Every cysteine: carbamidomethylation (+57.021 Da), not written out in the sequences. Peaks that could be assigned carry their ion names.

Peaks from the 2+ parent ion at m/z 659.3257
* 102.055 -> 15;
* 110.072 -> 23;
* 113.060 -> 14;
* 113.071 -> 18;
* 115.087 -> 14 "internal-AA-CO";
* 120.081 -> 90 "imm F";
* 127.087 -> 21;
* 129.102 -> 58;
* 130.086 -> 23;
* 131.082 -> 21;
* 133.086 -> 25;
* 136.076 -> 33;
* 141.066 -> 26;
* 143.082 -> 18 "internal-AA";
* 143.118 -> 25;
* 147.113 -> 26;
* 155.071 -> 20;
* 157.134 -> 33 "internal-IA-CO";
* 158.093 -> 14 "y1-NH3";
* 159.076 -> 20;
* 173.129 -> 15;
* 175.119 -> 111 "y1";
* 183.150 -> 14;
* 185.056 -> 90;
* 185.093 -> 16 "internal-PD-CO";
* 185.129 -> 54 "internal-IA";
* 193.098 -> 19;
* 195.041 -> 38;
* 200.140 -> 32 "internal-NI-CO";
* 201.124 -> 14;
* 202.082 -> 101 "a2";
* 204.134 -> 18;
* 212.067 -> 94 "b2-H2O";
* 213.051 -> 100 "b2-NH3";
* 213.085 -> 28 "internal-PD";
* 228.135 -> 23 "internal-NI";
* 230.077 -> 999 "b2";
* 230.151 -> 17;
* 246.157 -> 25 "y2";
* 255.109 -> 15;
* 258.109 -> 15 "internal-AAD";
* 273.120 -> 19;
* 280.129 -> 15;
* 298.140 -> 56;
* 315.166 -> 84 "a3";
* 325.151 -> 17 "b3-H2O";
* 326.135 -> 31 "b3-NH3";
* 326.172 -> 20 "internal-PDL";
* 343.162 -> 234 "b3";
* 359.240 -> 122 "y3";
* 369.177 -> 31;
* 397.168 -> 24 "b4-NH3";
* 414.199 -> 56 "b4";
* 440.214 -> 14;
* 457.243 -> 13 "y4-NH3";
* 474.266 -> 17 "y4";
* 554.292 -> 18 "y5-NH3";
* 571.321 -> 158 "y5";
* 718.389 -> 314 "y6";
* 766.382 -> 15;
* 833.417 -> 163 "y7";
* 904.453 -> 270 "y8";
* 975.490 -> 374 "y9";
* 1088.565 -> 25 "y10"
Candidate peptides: {"DNIAADFPDLAR": "confident, 99%"}
Modifications: none
Monoisotopic mass: 1316.6361 Da
Precursor error: +0.6 ppm
Bond coverage: 10 of 11
Source protein: Carboxypeptidase A4 (CPA4, Q9UI42)
Precursor neutral mass: 1316.637 Da
Stretches of unproven order: D1-N2

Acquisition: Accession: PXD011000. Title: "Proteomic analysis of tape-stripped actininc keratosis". Sample: Homo sapiens. Recorded for this sample: material: skin stratum corneum (tape strip); clinical group: actinic keratosis lesion. The sample was digested using trypsin. Fragmentation: HCD; instrument: Q Exactive.